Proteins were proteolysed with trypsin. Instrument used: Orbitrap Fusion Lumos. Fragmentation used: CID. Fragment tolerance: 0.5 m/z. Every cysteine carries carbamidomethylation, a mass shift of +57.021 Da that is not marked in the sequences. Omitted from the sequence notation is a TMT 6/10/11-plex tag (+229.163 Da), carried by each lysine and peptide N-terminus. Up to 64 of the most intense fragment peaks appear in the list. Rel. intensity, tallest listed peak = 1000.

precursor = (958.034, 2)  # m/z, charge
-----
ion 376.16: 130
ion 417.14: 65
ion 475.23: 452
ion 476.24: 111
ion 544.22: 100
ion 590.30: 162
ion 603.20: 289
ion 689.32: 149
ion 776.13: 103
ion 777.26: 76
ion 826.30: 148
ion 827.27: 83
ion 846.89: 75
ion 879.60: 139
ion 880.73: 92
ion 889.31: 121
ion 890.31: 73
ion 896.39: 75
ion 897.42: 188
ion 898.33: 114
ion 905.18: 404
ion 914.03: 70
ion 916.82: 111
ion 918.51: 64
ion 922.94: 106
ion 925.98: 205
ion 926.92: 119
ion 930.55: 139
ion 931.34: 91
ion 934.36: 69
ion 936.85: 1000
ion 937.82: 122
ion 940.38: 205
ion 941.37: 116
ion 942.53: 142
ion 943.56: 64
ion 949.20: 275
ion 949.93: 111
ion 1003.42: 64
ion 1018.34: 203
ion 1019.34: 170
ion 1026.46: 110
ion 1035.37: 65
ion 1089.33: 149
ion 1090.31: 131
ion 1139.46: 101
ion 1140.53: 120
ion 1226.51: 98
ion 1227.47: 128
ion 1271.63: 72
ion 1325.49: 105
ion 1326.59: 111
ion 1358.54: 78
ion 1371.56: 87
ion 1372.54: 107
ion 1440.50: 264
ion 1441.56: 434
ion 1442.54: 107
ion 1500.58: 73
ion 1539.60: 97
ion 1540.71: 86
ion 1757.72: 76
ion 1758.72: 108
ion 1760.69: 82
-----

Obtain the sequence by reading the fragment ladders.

The precursor, m/z 958.034 with charge state 2+, has neutral mass 1914.053 Da.

Starting from water plus a proton (19.018), the y series reads from the C-terminus:
y1 376.16: +357.14 = K(+229.16)
y2 475.23: +99.07 = V
y3 590.30: +115.07 = D
y4 689.32: +99.02 = V
y5 826.30: +136.98 = H
y6 897.42: +71.12 = A
y7 1026.46: +129.04 = E
y8 1139.46: +113.00 = L/I
y10 1371.56: +232.10 = possibly M + T
End of the y ladder to MH+: 543.50 = possibly Q + W, after taking off the terminal +229.16

The b ladder begins at 1.007 (a proton) and is read from the N-terminus:
b2 544.22: +543.21 = possibly Q + W, after taking off the terminal +229.16
b4 776.13: +231.91 = possibly M + T
b5 889.31: +113.18 = L/I
b6 1018.34: +129.03 = E
b7 1089.33: +70.99 = A
b8 1226.51: +137.18 = H
b9 1325.49: +98.98 = V
b10 1440.50: +115.01 = D
b11 1539.60: +99.10 = V
Taking water and the last b ion from MH+ leaves 357.45 = K(+229.16)

Sequence with mass gaps: {543.21}{231.91}LEAHVDVK. Mass does not tell L from I, so L stands for either.

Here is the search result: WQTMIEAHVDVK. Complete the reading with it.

[TMT6plex]-WQ accounts for the 543.21 gap (calc. 543.301).
TM accounts for the 231.91 gap (calc. 232.088).
Calculated mass 1914.044 Da; observed 1914.053 Da.

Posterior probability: 0.99
Fragment matches:
| m/z | ion |
|---|---|
| 376.16 | y1 |
| 475.23 | y2 |
| 476.24 | y2+i |
| 544.22 | b2 |
| 590.30 | y3 |
| 689.32 | y4 |
| 776.13 | b4 |
| 826.30 | y5 |
| 827.27 | y5+i |
| 889.31 | b5 |
| 890.31 | b5+i |
| 897.42 | y6 |
| 898.33 | y6+i |
| 949.20 | precursor-H2O^2 |
| 1018.34 | b6 |
| 1026.46 | y7 |
| 1089.33 | b7 |
| 1090.31 | b7+i |
| 1139.46 | y8 |
| 1226.51 | b8 |
| 1325.49 | b9 |
| 1371.56 | y10 |
| 1440.50 | b10 |
| 1539.60 | b11 |
| 1540.71 | b11+i |